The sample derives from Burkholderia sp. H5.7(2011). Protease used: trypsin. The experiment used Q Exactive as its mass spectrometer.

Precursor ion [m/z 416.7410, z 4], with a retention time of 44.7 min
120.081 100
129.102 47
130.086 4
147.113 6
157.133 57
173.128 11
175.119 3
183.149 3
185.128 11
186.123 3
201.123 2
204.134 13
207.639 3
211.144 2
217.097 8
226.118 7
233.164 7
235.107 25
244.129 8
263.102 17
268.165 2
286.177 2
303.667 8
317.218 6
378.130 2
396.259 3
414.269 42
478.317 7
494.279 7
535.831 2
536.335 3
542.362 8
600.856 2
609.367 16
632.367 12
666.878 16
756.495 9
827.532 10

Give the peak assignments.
{"120.081": "imm(F)", "129.102": "y1-H2O", "130.086": "y1-NH3", "147.113": "y1", "157.133": "a2", "183.149": "int(PL-CO)", "185.128": "b2", "186.123": "y2-H2O", "204.134": "y2", "207.639": "y4(2+)", "211.144": "int(PL)", "235.107": "int(FD-CO)", "244.129": "int(DK)", "263.102": "int(FD)", "268.165": "int(PLG)", "286.177": "int(ATL)", "317.218": "y3", "378.130": "int(DFD)", "396.259": "y4-H2O", "414.269": "y4", "478.317": "y9(2+)", "535.831": "y10(2+)", "542.362": "y5", "600.856": "y11-NH3(2+)", "609.367": "y11(2+)", "666.878": "y12(2+)", "756.495": "y7", "827.532": "y8"}

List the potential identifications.
ALFDFDKATLKPLGK
Estimated probability: 0.99